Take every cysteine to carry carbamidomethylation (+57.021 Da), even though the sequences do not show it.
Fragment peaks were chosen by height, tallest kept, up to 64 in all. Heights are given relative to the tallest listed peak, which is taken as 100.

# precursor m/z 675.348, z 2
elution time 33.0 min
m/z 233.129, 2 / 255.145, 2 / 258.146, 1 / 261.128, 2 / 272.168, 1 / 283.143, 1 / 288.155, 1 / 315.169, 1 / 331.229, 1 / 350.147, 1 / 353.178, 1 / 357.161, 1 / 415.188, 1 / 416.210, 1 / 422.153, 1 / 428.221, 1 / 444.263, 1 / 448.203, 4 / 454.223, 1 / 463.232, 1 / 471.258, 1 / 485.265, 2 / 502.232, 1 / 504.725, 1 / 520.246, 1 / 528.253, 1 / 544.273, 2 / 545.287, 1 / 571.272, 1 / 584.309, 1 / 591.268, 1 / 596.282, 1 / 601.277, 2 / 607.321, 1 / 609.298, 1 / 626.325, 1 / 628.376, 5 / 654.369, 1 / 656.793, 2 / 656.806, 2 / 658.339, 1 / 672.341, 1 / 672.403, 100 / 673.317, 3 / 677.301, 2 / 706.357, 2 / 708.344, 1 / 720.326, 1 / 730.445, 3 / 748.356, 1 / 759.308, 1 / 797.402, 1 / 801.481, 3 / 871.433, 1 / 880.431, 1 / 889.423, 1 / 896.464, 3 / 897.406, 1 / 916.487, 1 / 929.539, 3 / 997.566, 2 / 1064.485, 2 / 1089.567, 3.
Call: M[Oxidation]LCQAASQLAIK (confidence 90%)
Mods: oxidation on M1; Chemical formula: C56H100N16O18S2; Monoisotopic mass: 1348.6843 Da; Share of listed intensity explained: 9%; Cleavages seen: 5 of 11; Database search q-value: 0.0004; Stretches of unproven order: M1-L2, A6-L9, A10-K12
Fragment matches: 331.23: y3, 730.45: y7, 801.48: y8, 929.54: y9, 1089.57: y10, 545.29: y10^2, 261.13: b2, 357.16: b3-CH4SO, 233.13: a2

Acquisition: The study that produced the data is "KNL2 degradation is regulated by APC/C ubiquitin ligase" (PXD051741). The sample was prepared from Arabidopsis thaliana. The peptides come from proteins digested with trypsin. Instrument = maXis.